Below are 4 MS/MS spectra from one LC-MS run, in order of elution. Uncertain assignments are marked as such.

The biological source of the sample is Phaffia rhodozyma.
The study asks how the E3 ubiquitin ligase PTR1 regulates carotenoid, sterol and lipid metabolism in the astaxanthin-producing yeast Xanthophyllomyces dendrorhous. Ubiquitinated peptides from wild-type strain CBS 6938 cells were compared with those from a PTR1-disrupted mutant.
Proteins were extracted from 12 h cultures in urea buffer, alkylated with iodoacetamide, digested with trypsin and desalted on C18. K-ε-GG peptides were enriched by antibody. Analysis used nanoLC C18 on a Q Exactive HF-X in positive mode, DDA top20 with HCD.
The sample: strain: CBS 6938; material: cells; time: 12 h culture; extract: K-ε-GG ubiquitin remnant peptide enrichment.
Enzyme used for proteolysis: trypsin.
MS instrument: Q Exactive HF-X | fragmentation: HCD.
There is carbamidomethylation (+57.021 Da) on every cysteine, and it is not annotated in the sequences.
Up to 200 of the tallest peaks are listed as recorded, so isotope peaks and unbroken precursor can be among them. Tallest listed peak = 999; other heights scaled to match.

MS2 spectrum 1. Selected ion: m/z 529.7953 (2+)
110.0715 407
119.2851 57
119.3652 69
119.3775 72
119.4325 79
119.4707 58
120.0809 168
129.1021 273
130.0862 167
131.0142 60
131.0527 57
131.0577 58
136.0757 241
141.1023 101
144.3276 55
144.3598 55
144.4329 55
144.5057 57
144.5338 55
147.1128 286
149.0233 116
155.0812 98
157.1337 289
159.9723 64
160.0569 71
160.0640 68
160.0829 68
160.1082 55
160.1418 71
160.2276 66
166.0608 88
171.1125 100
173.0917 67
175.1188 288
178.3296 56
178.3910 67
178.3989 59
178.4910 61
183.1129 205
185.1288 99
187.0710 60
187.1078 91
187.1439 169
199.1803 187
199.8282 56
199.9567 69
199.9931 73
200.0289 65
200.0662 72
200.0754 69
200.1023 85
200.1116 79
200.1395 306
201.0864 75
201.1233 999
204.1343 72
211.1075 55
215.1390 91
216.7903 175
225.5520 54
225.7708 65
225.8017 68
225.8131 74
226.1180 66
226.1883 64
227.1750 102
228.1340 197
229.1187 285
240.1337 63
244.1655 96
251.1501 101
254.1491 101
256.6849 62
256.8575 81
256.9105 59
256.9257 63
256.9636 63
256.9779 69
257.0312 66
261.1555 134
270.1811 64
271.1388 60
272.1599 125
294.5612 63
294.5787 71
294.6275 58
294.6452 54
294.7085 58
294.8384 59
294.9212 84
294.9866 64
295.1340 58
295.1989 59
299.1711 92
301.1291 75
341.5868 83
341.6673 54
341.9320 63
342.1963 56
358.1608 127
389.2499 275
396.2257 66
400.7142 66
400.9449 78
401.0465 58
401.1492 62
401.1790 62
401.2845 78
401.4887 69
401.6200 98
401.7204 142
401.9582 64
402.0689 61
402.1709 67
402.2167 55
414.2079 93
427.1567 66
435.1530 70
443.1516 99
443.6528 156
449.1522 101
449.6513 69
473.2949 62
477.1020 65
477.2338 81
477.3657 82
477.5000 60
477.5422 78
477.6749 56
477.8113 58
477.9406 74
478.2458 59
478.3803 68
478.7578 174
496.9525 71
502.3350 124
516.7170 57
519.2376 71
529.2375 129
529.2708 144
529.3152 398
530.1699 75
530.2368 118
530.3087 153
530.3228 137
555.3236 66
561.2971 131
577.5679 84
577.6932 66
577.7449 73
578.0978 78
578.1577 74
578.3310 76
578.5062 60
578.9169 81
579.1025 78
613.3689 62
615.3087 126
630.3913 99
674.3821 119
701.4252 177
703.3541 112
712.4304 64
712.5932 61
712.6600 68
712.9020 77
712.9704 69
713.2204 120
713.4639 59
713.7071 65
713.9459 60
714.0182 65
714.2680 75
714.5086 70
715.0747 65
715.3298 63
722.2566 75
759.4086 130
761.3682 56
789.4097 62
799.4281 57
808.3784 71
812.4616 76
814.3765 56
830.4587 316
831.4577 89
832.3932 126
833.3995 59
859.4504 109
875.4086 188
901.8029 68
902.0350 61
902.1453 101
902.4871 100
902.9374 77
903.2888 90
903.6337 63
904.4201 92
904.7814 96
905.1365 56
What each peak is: 147.1128 -> y1 +K; 389.2499 -> y2 +K[GG]; 502.3350 -> y3 +I; 630.3913 -> y4 +Q; 701.4252 -> y5 +A; 229.1187 -> b2 +DL; 358.1608 -> b3 +E; 129.1021 -> y1-H2O; 130.0862 -> y1-NH3; 613.3689 -> y4-NH3; 812.4616 -> y6-H2O; 211.1075 -> b2-H2O; 201.1233 -> a2; 555.3236 -> AQIK[GG] internal
Potential peptides: {"DLEAQIK[GG]K": "99%"}
Mass error: -0.7 ppm
Bonds covered: 6 of 7
From protein: ATP synthase subunit alpha (A0A0F7SX45)
Organism: Phaffia rhodozyma
Precursor neutral mass: 1057.576 Da

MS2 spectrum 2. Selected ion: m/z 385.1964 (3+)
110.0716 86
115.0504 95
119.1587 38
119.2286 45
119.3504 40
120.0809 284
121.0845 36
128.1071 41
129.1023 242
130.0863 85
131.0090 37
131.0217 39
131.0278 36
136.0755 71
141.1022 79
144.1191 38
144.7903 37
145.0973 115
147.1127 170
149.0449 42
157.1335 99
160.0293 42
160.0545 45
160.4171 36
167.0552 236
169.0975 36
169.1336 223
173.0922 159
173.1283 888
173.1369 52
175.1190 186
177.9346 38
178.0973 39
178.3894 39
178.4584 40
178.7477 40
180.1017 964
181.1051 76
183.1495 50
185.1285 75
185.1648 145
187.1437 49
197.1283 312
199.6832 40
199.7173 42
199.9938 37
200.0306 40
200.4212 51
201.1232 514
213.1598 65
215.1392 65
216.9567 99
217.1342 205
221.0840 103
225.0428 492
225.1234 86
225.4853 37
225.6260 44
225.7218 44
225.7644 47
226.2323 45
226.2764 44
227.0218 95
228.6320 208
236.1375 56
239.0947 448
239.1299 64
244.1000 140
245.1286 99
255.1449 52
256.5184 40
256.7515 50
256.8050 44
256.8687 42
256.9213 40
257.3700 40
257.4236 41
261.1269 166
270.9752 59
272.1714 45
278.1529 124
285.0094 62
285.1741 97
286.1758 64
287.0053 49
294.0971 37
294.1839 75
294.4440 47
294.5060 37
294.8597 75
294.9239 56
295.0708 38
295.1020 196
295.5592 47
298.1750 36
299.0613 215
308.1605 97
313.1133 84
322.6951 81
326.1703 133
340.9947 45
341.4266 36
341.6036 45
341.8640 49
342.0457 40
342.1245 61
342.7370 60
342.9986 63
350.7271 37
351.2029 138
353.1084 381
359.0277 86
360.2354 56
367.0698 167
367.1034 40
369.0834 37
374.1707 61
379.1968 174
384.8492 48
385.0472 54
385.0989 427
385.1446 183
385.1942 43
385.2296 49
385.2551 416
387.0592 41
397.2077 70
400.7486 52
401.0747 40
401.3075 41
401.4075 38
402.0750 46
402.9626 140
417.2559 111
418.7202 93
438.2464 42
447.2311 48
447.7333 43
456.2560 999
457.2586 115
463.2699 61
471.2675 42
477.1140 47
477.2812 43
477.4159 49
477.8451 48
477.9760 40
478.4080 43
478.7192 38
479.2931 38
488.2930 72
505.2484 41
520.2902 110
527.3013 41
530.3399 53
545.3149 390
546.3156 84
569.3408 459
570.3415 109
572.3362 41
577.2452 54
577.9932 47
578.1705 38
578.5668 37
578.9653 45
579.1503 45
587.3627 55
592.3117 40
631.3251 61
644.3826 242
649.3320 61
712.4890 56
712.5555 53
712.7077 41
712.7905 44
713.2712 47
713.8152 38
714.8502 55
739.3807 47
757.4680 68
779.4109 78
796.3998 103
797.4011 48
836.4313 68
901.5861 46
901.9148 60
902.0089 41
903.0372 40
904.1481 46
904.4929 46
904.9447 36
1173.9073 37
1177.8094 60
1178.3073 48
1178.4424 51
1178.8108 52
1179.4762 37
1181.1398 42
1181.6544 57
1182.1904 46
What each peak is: 147.1127 -> y1 +K; 278.1529 -> y2 +M; 520.2902 -> y3 +K[GG]; 649.3320 -> y4 +E; 796.3998 -> y5 +F; 447.2311 -> y6(2+) +P; 261.1269 -> b2 +LM[Oxidation]; 505.2484 -> b4 +PF; 129.1023 -> y1-H2O; 130.0863 -> y1-NH3; 631.3251 -> y4-H2O; 197.1283 -> b2-CH4SO; 385.1942 -> parent(3+); 120.0809 -> F immonium; 121.0845 -> F immonium M+1; 447.7333 -> y6(2+) M+1; 797.4011 -> y5 M+1
Potential peptides: {"LM[Oxidation]PFEK[GG]MK": "90%"}
Mass error: +0.2 ppm
Bonds covered: 6 of 7
From protein: Thioredoxin binding protein TBP-2/VDUP1 (A0A0F7SEU7)
Organism: Phaffia rhodozyma
Precursor neutral mass: 1152.567 Da

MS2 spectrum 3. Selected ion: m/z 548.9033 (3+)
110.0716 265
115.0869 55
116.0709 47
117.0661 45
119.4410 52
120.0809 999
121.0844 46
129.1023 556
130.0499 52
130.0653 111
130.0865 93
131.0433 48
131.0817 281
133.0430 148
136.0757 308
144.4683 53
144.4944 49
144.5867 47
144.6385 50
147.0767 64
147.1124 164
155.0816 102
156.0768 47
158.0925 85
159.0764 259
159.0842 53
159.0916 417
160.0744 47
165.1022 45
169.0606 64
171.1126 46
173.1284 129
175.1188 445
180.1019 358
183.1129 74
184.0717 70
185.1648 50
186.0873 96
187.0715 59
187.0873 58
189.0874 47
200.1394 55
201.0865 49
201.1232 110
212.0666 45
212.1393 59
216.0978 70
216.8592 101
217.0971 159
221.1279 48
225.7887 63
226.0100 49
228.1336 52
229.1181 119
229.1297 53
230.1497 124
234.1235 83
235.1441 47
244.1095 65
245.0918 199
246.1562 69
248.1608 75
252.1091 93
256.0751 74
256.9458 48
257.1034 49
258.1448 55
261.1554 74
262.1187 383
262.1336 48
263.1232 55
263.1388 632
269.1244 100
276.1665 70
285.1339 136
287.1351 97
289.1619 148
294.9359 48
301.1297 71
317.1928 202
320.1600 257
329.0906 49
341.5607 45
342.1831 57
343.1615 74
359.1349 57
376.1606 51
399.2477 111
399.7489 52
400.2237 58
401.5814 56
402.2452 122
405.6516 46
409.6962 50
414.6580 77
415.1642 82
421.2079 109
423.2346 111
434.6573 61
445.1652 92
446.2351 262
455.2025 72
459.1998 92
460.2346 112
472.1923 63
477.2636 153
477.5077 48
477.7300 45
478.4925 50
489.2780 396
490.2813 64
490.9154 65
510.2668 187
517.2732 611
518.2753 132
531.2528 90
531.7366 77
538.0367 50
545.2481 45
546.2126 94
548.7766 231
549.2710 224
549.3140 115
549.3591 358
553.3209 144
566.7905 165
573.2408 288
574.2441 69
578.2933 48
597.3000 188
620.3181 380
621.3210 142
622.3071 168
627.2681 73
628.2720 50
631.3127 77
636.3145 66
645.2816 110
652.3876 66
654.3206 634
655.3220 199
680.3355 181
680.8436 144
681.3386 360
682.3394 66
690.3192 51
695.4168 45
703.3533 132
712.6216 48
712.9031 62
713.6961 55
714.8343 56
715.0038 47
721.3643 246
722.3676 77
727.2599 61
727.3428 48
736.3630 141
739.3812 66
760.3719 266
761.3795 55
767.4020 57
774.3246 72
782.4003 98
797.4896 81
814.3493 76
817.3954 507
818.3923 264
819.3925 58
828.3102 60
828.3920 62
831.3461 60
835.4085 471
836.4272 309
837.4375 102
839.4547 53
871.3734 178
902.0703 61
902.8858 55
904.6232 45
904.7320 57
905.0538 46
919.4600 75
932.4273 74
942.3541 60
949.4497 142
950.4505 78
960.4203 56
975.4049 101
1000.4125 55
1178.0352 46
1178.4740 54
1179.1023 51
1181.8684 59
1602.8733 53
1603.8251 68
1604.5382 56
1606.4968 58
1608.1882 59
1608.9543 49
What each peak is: 175.1188 -> y1 +R; 276.1665 -> y2 +T; 423.2346 -> y3 +F; 510.2668 -> y4 +S; 597.3000 -> y5 +S; 654.3206 -> y6 +G; 814.3493 -> y7 +C; 871.3734 -> y8 +G; 1000.4125 -> y9 +E; 285.1339 -> b2 +FH; 445.1652 -> b3 +C; 546.2126 -> b4 +T; 645.2816 -> b5 +V; 774.3246 -> b6 +E; 831.3461 -> b7 +G; 158.0925 -> y1-NH3; 636.3145 -> y6-H2O; 627.2681 -> b5-H2O; 110.0716 -> H immonium; 120.0809 -> F immonium; 133.0430 -> C(cam) immonium; 121.0844 -> F immonium M+1; 628.2720 -> b5-H2O M+1; 655.3220 -> y6 M+1
Potential peptides: {"FHCTVEGCGSSFTR": "99%"}
Mass error: +3.6 ppm
Bonds covered: 12 of 13
From protein: FOG: Zn-finger (A0A0F7SLE6)
Organism: Phaffia rhodozyma
Precursor neutral mass: 1643.688 Da
Likely interfering peptide: FNNTMSLNR/2 at m/z 548.76, with 262.1187 -> b2; 289.1619 -> y2; 376.1606 -> b3; 402.2452 -> y3; 489.2780 -> y4; 620.3181 -> y5; 721.3643 -> y6; 835.4085 -> y7; 949.4497 -> y8

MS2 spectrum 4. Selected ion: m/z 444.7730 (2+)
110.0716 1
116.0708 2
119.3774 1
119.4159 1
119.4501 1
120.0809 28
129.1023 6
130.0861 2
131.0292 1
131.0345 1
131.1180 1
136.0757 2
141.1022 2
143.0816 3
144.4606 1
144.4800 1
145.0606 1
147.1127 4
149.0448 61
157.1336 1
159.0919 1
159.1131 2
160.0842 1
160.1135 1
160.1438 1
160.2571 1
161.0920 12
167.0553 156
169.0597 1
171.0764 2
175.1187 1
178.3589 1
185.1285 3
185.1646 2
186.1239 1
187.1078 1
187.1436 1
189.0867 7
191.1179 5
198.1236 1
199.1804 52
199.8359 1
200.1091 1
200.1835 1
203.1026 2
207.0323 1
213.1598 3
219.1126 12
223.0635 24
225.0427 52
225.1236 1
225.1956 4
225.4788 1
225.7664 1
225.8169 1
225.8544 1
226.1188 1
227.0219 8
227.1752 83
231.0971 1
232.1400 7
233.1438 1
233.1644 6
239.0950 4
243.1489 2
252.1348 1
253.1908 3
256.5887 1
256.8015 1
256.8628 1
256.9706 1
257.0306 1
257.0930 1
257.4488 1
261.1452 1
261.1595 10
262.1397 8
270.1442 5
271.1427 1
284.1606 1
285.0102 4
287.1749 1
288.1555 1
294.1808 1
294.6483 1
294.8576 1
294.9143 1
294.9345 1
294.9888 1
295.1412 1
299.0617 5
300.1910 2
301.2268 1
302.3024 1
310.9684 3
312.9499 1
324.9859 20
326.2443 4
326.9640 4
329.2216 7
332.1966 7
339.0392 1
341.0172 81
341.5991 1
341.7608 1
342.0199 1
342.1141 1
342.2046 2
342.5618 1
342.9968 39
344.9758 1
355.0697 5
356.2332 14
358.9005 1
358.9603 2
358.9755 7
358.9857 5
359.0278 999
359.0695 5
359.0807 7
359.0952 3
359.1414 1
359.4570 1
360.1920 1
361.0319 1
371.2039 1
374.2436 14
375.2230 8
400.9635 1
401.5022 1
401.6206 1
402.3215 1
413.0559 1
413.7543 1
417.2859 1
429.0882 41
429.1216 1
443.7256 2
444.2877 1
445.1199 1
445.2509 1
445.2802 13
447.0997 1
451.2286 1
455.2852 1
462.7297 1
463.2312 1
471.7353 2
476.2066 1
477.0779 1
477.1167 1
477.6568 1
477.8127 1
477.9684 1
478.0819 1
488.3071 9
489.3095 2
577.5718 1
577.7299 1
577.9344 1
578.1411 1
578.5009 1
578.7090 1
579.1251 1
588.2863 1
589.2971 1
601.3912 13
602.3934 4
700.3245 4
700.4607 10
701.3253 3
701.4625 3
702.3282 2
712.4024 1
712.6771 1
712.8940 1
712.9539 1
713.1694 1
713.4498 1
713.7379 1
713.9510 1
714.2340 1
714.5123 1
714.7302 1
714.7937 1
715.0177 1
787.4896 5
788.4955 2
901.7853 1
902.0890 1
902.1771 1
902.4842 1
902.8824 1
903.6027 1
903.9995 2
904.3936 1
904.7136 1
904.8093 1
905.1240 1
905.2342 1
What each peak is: 147.1127 -> y1 +K; 262.1397 -> y2 +D; 375.2230 -> y3 +L; 488.3071 -> y4 +L; 601.3912 -> y5 +L; 700.4607 -> y6 +V; 787.4896 -> y7 +S; 189.0867 -> b2 +TS; 288.1555 -> b3 +V; 129.1023 -> y1-H2O; 130.0861 -> y1-NH3; 171.0764 -> b2-H2O; 270.1442 -> b3-H2O; 161.0920 -> a2; 489.3095 -> y4 M+1; 602.3934 -> y5 M+1; 701.4625 -> y6 M+1; 788.4955 -> y7 M+1
Potential peptides: {"TSVLLLDK": "60%"}
Precursor neutral mass: 887.531 Da